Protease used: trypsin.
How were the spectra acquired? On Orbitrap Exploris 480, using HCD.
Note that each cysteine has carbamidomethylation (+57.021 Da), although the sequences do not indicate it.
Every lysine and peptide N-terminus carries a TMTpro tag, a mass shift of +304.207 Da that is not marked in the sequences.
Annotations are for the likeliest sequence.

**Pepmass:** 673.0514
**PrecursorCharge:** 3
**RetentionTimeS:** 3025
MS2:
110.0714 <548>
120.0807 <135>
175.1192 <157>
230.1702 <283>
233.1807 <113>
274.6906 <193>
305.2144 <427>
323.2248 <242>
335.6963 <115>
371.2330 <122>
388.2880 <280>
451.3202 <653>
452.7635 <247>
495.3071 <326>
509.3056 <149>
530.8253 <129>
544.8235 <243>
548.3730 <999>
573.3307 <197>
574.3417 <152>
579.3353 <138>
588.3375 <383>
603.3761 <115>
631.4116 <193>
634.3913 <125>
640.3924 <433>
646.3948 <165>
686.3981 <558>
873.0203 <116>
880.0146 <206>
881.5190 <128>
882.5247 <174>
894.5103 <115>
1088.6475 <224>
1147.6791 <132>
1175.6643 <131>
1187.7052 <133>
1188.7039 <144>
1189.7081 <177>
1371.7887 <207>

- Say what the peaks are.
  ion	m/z
y1	451.32
y2	548.37
y2²⁺	274.69
b5²⁺	452.76
b6²⁺	509.31
b7	1088.65
b7²⁺	544.82
b8	1175.66
b8²⁺	588.34
y3-H3PO4	631.41
b8-H2O²⁺	579.34
b10-H3PO4	1371.79
b10-H3PO4²⁺	686.40
a8	1147.68
precursor-H3PO4³⁺	640.39
cleaved tag	305.21

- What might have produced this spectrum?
  RVTENLASLT(ph)PK
P(correct): 0.99